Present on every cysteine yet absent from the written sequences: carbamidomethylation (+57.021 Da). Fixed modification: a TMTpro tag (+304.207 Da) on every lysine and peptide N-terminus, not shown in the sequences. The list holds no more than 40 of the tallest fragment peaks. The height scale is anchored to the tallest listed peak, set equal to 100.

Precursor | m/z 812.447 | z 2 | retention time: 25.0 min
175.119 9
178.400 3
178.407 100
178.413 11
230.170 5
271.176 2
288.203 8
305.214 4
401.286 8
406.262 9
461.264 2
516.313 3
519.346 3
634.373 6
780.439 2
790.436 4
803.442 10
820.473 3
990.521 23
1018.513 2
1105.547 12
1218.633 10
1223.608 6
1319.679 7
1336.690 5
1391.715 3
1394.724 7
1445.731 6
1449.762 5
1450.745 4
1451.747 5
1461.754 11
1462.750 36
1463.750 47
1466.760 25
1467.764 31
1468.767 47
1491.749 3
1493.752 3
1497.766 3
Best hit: TLSSSAQEDIIR [uncertain, 45%]
Neutral mass: 1622.879 Da
Matched peaks: 175.119 = y1, 271.176 = y2-NH3, 288.203 = y2, 305.214 = tag ion, 401.286 = y3, 406.262 = b1, 516.313 = y4, 519.346 = b2, 780.439 = b5, 803.442 = prec-H2O²⁺, 1018.513 = y9, 1105.547 = y10, 1218.633 = y11, 1223.608 = b9, 1336.690 = b10, 1449.762 = b11

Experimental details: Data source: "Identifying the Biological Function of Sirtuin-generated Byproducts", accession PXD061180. The biological source of the sample is Homo sapiens. Sample details: strain: HCT116; material: cell lysate; extract: soluble fraction after 48-58 °C heat gradient; multiplexed treatments: water control, O-acetyl-ADP-ribose, ADP-ribose, nicotinamide, NAD, AMP (1 mM each). For digestion, trypsin was used. Instrument: Orbitrap Fusion Lumos (fragmentation by HCD).